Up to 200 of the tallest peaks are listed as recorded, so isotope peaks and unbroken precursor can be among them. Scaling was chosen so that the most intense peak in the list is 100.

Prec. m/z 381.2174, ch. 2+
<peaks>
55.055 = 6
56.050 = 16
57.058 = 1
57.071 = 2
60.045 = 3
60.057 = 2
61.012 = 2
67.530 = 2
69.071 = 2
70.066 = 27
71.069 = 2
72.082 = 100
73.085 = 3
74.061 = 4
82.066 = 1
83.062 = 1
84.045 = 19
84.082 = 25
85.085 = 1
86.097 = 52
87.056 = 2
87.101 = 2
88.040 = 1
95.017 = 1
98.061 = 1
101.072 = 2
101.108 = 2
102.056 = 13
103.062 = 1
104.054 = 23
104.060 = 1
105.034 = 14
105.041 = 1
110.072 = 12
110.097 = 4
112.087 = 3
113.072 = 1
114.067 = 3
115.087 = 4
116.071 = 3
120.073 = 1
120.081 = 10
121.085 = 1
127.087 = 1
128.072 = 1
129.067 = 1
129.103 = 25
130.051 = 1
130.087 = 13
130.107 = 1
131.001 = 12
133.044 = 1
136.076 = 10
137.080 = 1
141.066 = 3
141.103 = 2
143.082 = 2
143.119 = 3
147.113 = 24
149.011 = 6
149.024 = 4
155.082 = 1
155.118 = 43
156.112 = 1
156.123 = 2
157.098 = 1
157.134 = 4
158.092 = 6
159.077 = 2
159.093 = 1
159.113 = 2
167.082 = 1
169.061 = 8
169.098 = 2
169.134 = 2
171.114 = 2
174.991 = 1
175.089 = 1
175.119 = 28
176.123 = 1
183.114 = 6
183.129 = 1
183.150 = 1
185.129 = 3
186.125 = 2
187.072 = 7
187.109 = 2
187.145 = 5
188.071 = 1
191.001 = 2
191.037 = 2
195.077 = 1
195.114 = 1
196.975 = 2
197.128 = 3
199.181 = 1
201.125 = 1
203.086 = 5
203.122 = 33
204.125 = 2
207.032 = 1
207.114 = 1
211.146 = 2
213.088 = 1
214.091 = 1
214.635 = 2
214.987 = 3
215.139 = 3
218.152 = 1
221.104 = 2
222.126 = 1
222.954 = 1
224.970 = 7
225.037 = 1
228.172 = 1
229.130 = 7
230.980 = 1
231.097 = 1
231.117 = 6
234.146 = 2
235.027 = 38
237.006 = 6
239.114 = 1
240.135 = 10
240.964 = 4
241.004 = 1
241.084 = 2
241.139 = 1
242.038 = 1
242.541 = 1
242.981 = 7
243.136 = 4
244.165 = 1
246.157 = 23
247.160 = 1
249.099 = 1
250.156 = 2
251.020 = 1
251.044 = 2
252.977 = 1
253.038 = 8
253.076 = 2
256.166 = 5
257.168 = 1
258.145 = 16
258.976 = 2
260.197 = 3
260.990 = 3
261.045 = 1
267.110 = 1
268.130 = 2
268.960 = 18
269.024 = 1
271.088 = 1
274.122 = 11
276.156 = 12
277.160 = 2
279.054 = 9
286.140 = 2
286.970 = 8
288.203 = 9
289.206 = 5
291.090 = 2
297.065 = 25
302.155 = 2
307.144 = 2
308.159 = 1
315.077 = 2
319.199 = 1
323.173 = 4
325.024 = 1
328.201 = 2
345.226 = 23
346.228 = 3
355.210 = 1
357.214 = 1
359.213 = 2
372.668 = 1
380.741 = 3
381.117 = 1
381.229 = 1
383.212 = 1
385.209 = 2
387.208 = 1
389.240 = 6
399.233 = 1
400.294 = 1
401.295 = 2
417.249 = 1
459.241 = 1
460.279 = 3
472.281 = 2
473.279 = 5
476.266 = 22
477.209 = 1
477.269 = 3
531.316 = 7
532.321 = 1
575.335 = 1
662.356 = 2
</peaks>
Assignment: VMAAIEK - 99%
Modifications: none
Formula: C33H60N8O10S
Calculated monoisotopic mass: 760.4153 Da
Error: +6.5 ppm
Matched intensity: 38%
Identified fragments: y1 at 147.113; y2 at 276.156; y3 at 389.240; y4 at 460.279; y5 at 531.316; y6 at 662.356; b2 at 231.117; b3 at 302.155; y1-H2O at 129.103; y1-NH3 at 130.087; y2-H2O at 258.145; y6-NH3++ at 323.173; a2 at 203.122; int(AAI) at 256.166; int(MAA) at 274.122; int(AAIE) at 385.209; int(MAAI) at 387.208; immonium V at 72.082; immonium E-H2O at 84.045; immonium K-NH3 at 84.082; immonium L/I at 86.097; immonium K at 101.108; immonium E at 102.056; immonium M at 104.054; immonium V isotope at 73.085; immonium K-NH3 isotope at 85.085; immonium L/I isotope at 87.101; y1-H2O isotope at 130.107; a2 isotope at 204.125; int(AAI) isotope at 257.168; y2 isotope at 277.160; y5 isotope at 532.321

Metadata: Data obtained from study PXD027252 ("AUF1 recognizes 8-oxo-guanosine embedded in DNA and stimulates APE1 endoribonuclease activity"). The biological material was derived from Homo sapiens. The proteins were cleaved with trypsin. Instrument: Q Exactive; fragmentation: HCD.